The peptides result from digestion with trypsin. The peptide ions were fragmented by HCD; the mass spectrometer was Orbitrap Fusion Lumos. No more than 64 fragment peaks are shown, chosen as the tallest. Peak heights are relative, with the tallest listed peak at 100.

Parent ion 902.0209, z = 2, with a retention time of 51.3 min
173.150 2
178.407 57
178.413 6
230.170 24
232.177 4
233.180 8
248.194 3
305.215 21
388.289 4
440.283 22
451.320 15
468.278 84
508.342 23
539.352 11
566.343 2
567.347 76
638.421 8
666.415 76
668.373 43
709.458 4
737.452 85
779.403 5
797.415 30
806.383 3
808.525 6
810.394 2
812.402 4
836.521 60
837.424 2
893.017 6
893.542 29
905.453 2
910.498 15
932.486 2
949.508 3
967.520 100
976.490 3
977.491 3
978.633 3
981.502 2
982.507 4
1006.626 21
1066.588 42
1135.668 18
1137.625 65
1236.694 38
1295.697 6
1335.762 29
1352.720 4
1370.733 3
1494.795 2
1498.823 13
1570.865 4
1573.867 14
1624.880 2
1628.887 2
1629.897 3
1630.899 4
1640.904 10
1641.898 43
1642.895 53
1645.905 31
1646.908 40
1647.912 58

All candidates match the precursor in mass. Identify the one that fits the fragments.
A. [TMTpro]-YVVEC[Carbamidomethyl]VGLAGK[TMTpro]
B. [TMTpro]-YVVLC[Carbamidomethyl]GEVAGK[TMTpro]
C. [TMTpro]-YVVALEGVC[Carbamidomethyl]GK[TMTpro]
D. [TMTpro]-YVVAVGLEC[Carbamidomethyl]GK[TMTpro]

The peptide is [TMTpro]-YVVAVGLEC[Carbamidomethyl]GK[TMTpro] (D). Matching b and y ions: 11 for A, 11 for B, 14 for C and 20 for D.

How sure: almost certain, 99%
Peak assignments: [(305.215, "whole tag"), (440.283, "a1"), (451.320, "y1"), (468.278, "b1"), (508.342, "y2"), (539.352, "a2"), (567.347, "b2"), (638.421, "a3"), (666.415, "b3"), (668.373, "y3"), (709.458, "a4"), (737.452, "b4"), (779.403, "y4-H2O"), (797.415, "y4"), (808.525, "a5"), (836.521, "b5"), (893.017, "prec-H2O^2"), (893.542, "b6"), (910.498, "y5"), (949.508, "y6-H2O"), (967.520, "y6"), (978.633, "a7"), (1006.626, "b7"), (1066.588, "y7"), (1135.668, "b8"), (1137.625, "y8"), (1236.694, "y9"), (1295.697, "b9"), (1335.762, "y10"), (1352.720, "b10")]